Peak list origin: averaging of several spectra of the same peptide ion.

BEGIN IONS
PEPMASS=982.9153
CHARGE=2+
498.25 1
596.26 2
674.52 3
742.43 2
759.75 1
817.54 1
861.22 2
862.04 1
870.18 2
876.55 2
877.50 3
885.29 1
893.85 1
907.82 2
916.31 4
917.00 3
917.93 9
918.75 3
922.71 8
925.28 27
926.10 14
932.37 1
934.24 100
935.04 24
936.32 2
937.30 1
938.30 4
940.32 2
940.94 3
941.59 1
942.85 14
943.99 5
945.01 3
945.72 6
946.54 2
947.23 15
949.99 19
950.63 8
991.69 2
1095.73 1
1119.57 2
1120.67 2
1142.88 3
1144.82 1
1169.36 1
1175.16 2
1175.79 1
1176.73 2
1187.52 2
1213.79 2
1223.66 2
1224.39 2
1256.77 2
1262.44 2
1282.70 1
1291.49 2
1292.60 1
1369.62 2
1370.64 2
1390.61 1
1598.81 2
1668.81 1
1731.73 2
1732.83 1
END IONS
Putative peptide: KAS(ph)NDSYENSDVNGAVSK - near certain
Modified residues: phosphorylation on S3; Formula: C76H122N23O36P; Backbone bonds with an ion: 4 of 17; Residues the ladder does not order: K1-D5, S6-Y7, E8-N9, S10-D11, V12-K18
Peak identities: 674.52 y7 | 876.55 y9 +SD | 1119.57 y11 +EN | 1369.62 y13 +SY | 596.26 b5 | 1291.49 b11 | 498.25 b5-H3PO4 | 877.50 b8-H3PO4 | 991.69 b9-H3PO4 | 1292.60 b12-H3PO4 | 947.23 a8 | 934.24 precursor-H3PO4 2+ | 1120.67 y11 13C | 1370.64 y13 13C

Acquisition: Origin (species): Plasmodium falciparum. Fragmentation = CID. Fragments were measured at unit resolution, so match them within 0.5 m/z.